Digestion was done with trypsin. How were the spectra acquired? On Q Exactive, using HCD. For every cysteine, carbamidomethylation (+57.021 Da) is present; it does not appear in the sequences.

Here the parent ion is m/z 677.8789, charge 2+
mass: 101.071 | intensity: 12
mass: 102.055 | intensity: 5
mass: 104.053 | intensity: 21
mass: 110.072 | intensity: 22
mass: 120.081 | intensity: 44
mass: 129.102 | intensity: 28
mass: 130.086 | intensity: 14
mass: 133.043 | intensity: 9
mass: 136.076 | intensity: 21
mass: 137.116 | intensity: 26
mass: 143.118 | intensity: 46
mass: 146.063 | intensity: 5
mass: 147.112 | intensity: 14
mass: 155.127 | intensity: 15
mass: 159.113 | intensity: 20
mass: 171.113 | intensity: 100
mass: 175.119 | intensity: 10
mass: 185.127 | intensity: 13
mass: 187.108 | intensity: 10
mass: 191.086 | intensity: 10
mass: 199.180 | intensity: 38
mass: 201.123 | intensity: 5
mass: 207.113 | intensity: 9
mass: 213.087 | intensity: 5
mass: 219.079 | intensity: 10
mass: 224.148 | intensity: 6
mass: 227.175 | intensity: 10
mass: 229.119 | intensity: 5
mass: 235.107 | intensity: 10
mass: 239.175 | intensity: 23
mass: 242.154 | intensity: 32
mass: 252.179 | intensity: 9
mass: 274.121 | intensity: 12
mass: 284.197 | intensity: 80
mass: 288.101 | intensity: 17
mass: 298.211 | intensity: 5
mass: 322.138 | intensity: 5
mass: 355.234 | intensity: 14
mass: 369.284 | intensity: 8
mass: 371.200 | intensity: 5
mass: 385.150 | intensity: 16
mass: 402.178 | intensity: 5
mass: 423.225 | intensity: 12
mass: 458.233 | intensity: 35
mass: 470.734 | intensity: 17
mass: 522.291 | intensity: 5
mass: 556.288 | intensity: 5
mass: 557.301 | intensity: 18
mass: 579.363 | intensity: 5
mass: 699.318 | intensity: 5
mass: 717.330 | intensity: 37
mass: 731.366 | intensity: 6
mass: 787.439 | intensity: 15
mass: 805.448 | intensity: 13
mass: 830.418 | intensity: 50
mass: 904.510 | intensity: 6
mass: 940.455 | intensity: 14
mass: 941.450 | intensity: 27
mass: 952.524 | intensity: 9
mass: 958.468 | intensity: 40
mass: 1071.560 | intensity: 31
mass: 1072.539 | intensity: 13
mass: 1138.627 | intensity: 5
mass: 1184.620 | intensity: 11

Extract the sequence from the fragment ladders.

The 2+ precursor at m/z 677.8789 corresponds to a neutral mass of 1353.743 Da.

The y ions, taken from the C-terminus, build up from water plus a proton (19.018):
y1 155.127: +136.109 = K(+8.01)
y3 371.200: +216.073 = a gap, perhaps D + T, or E + S
y4 458.233: +87.033 = S
y5 557.301: +99.068 = V
y6 717.330: +160.029 = C(+57.02)
y7 830.418: +113.088 = L/I
y8 958.468: +128.050 = Q
y9 1071.560: +113.092 = L/I
Remaining mass between the last y ion and MH+: 283.19 = a gap (residues unknown)

The b ions, taken from the N-terminus, build up from a proton (1.007):
b2 171.113: +170.106 = a gap, perhaps A + V, or G + L/I
b3 284.197: +113.084 = L/I

Together the steps give [170.106 Da]LLQLCVS[216.073 Da]K[+8.0142], with each open stretch written as its mass. Each L may be isoleucine.

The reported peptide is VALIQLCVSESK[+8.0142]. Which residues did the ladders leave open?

170.106 Da is VA, whose residues add up to 170.106.
216.073 Da is ES, whose residues add up to 216.075.
Total: 1353.742 Da calculated, 1353.743 Da from the precursor.

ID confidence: 99%
Marked peaks: 171.113 [b(2)] | 284.197 [b(3)] | 830.418 [y(7)] | 143.118 [a(2)] | 958.468 [y(8)] | 199.180 [internal-LI-CO] | 717.330 [y(6)] | 458.233 [y(4)] | 1071.560 [y(9)] | 941.450 [y(8)-NH3] | 137.116 [y(1)-H2O] | 159.113 [internal-VS-CO] | 557.301 [y(5)] | 470.734 [y(8)-H2O(2+)] | 155.127 [y(1)] | 355.234 [internal-LIQ] | 940.455 [y(8)-H2O] | 185.127 [internal-AL] | 101.071 [immonium Q] | 274.121 [internal-LC] | 187.108 [internal-VS] | 227.175 [internal-LI] | 133.043 [immonium C(cam)] | 224.148 [y(2)-H2O] | 298.211 [internal-ALI] | 102.055 [immonium E] | 402.178 [internal-QLC] | 371.200 [y(3)] | 699.318 [y(6)-H2O]